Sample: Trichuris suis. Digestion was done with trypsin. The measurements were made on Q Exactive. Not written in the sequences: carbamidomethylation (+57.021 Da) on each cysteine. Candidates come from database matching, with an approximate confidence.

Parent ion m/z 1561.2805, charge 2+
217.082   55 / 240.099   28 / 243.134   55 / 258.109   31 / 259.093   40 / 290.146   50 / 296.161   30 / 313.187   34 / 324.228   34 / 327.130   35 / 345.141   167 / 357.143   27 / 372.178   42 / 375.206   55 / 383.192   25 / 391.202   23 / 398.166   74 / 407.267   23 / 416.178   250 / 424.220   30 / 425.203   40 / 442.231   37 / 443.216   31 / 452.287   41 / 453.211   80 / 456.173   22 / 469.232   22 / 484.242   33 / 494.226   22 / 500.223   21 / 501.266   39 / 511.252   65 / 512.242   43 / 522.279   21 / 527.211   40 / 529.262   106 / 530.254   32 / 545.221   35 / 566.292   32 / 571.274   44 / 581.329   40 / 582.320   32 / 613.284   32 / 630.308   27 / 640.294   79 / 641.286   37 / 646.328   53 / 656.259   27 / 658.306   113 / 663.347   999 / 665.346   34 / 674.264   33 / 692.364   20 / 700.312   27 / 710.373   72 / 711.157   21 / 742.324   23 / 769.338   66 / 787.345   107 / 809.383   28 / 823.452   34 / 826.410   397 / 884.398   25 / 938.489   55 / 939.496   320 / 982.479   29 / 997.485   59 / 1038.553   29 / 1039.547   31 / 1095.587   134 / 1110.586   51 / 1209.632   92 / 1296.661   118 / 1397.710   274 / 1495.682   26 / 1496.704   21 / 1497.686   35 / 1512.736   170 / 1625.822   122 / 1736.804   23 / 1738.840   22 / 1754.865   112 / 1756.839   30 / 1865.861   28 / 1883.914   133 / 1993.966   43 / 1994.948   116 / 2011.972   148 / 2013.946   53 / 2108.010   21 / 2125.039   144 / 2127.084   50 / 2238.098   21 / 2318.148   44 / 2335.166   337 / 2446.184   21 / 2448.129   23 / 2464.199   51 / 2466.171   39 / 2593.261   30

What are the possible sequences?
SEQALEEPIIQEELDTSNGVLYPLYDR
Confidence: 90%

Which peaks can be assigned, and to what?
y2 = 290.146; y3 = 453.211; y4 = 566.292; y5 = 663.347; y6 = 826.410; y7 = 939.496; y8 = 1038.553; y9 = 1095.587; y10 = 1209.632; y11 = 1296.661; y12 = 1397.710; y13 = 1512.736; y14 = 1625.822; y15 = 1754.865; y16 = 1883.914; y17 = 2011.972; y18 = 2125.039; y20 = 2335.166; y21 = 2464.199; y22 = 2593.261; b2 = 217.082; b3 = 345.141; b4 = 416.178; b5 = 529.262; b6 = 658.306; b7 = 787.345; b8 = 884.398; b9 = 997.485; b13 = 1496.704; y5-NH3 = 646.328; y6-NH3 = 809.383; y17-H2O = 1993.966; y17-NH3 = 1994.948; y18-NH3 = 2108.010; y20-NH3 = 2318.148; b3-H2O = 327.130; b4-H2O = 398.166; b5-H2O = 511.252; b5-NH3 = 512.242; b6-H2O = 640.294; b6-NH3 = 641.286; b7-H2O = 769.338; a5 = 501.266; a6 = 630.308; EQ-H2O internal = 240.099; LE internal = 243.134; EQ internal = 258.109; EE internal = 259.093; QAL internal = 313.187; PII internal = 324.228; LEE internal = 372.178; EQAL internal = 442.231; ALEE internal = 443.216; PIIQ internal = 452.287; LEEP internal = 469.232; PIIQE internal = 581.329; PIIQEE internal = 710.373